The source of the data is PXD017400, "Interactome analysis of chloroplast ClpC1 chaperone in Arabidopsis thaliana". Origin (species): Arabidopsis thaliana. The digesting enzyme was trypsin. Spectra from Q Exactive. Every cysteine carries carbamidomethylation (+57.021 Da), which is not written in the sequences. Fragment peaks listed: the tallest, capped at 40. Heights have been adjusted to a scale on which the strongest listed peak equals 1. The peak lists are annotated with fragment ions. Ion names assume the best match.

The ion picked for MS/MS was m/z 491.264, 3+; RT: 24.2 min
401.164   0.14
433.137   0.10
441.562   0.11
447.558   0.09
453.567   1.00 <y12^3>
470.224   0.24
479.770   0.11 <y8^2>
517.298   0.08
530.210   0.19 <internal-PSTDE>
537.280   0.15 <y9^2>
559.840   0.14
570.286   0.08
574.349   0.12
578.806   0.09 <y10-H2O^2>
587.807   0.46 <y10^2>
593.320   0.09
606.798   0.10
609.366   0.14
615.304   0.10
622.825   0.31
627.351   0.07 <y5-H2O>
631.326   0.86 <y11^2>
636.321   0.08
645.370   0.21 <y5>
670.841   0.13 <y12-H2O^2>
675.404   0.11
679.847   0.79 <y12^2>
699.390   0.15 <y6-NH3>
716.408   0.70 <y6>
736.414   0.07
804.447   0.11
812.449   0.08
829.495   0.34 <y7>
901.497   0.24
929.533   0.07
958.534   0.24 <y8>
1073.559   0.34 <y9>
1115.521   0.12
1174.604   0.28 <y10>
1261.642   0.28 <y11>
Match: IPSTDEIADRINK [99%]
Modified residues: none; Elemental formula: C62H106N18O23; Calculated monoisotopic mass: 1470.7678 Da; Bonds covered: 8 of 12; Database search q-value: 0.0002; Precursor neutral mass: 1470.770 Da; Residues the ladder does not order: D9-K13